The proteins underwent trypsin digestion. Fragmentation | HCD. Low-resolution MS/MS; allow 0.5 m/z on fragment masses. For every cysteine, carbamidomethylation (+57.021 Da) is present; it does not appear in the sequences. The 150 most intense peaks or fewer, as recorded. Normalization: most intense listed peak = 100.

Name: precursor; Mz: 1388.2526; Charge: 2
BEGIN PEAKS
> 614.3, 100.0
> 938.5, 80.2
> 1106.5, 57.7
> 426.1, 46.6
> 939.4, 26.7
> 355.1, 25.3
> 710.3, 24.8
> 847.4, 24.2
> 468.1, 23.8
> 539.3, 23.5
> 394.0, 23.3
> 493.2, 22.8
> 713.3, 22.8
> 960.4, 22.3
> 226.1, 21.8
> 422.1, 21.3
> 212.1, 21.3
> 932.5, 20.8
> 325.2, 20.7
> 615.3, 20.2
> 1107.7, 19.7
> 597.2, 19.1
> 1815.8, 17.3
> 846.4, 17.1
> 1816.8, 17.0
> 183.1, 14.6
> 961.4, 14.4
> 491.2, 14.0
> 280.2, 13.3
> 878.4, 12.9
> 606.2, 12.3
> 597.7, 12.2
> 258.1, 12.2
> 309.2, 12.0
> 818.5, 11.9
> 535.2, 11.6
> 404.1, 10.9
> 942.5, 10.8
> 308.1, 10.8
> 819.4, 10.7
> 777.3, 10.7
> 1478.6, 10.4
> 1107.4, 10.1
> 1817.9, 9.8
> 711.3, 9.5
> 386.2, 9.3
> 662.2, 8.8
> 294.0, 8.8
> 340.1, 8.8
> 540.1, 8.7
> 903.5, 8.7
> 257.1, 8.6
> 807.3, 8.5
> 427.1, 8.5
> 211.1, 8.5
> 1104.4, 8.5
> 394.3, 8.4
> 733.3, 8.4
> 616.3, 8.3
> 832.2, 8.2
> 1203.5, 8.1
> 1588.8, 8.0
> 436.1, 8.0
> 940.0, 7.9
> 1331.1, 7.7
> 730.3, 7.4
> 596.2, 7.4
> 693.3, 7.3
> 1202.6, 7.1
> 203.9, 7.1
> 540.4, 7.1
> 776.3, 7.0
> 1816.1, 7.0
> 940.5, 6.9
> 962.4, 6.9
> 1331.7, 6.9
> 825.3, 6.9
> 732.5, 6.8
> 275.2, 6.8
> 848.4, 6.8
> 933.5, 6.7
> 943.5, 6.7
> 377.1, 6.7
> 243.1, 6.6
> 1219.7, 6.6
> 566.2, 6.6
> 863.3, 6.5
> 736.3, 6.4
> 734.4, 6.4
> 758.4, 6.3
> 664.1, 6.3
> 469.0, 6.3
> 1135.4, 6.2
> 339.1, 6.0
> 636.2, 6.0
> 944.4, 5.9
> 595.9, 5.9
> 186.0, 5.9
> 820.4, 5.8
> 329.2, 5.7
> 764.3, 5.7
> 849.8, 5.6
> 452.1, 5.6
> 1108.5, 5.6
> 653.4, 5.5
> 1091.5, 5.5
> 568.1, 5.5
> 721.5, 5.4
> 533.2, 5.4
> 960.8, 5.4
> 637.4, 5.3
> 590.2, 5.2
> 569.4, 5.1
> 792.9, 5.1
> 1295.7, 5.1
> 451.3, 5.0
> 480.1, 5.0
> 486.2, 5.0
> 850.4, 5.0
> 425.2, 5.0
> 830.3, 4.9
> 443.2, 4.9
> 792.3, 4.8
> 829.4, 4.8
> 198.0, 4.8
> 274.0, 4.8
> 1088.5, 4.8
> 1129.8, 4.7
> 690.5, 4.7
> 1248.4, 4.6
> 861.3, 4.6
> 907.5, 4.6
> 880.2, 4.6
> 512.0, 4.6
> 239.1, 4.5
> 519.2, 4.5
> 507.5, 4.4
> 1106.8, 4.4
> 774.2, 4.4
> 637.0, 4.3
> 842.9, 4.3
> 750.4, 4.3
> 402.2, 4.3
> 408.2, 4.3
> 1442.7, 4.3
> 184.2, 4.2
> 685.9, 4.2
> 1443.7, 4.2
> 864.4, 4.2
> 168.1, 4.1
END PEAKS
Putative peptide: GGPPLPQEAIPLQEELPAPQVPIEQK
Confidence: 0.99
Modifications: none
Calculated monoisotopic mass: 2774.4854 Da
Mass error: +1.9 ppm
Cleavages seen: 13 of 25
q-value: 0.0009
Precursor neutral mass: 2774.491 Da
Order not shown by the fragments: G1-P3, Q7-E8, P11-E15, P17-A18, P19-Q20, P22-E24, Q25-K26
What each peak is: b3 (212.1); y2-H2O (257.1); y2-NH3 (258.1); y2 (275.2); b4 (309.2); y3-H2O (386.2); y3 or b5-H2O (404.1); b5 (422.1); a6 (491.2); b6 (519.2); y5-H2O (596.2); y5-NH3 (597.2); y5 (614.3); y5 13C (615.3); y6 (713.3); b8-H2O (758.4); b8 (776.3); b9-H2O (829.4); b9-NH3 (830.3); b9 (847.4); b9 13C (848.4); a10 (932.5); y8 (938.5); y8 13C (939.4); b10-H2O (942.5); b10 (960.4); y10-H2O (1088.5); y10 (1106.5); y11-NH3 (1202.6); y11 (1219.7); y14-NH3 (1588.8); y16 (1815.8)